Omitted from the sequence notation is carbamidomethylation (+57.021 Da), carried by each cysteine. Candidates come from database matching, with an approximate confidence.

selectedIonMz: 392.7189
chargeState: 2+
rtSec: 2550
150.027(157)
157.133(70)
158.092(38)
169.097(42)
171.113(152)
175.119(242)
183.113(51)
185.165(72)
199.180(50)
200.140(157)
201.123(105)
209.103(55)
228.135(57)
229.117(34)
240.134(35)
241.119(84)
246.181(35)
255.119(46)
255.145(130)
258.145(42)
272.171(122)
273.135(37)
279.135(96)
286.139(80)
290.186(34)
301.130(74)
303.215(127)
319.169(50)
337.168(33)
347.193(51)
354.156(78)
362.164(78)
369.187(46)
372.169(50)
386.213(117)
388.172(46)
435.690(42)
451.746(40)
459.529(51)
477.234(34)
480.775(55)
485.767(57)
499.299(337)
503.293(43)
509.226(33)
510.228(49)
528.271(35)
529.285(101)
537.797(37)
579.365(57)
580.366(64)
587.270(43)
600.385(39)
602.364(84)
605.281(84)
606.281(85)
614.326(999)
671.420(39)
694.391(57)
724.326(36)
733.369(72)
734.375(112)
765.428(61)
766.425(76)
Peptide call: GIDINPR [0.99]
Modifications: none
Molecular formula: C33H57N11O11
Monoisotopic mass: 783.4239 Da
Precursor error: -0.8 ppm
Cleavages seen: 5 of 6
Source protein: A-adding tRNA nucleotidyltransferase (aq_411, O66728)
Species: Aquifex aeolicus
Measured neutral mass: 783.423 Da
Peak annotations: y1-17 158.092, b2 171.113, y1 175.119, int IN-28 200.140, int ID-28 201.123, int IN 228.135, int ID 229.117, y2-17 255.145, a3 258.145, y2 272.171, b3 286.139, y3-17 369.187, y3 386.213, y4 499.299, y5 614.326

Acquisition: Origin (species): Aquifex aeolicus. Sample details: strain: VF5; material: cells; medium: SME mineral medium with H2/CO2 and thiosulfate; time: late exponential phase; extract: soluble fraction. Protein digestion was performed with trypsin. The instrument in this experiment was Q Exactive; ions were fragmented by HCD.